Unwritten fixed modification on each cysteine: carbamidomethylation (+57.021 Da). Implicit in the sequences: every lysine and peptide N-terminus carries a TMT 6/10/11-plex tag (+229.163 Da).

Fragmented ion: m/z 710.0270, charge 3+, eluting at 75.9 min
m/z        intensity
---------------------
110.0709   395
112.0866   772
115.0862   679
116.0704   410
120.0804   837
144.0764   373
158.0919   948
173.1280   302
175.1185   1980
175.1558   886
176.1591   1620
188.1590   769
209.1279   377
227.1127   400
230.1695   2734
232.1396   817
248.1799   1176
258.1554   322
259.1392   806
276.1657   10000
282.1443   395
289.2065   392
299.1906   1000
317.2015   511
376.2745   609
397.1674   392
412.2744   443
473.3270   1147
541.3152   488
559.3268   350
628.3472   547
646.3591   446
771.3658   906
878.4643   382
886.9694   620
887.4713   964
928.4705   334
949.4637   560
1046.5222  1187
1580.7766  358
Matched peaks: [(175.12, "y1"), (276.17, "y2"), (949.46, "y9"), (1046.52, "y10"), (317.20, "b1"), (559.33, "b3"), (646.36, "b4"), (158.09, "y1-NH3"), (258.16, "y2-H2O"), (259.14, "y2-NH3"), (412.27, "b2-H2O"), (541.32, "b3-H2O"), (628.35, "b4-H2O"), (289.21, "a1"), (282.14, "int PPS"), (112.09, "Imm-R-NH3"), (120.08, "Imm-F"), (230.17, "tag ion")]
Candidate: SLESLS[Phospho]RPPSLGFGDTR, probability 80%
Precursor neutral mass: 2127.059 Da

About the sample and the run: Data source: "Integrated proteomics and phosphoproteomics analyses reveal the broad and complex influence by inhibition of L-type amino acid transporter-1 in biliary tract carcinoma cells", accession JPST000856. Sample: Homo sapiens. Experimental condition: strain: KKU-213; material: biliary tract cancer cells; extract: IMAC phosphopeptide enrichment. Digested with trypsin. Measurements were performed with Q Exactive as the instrument.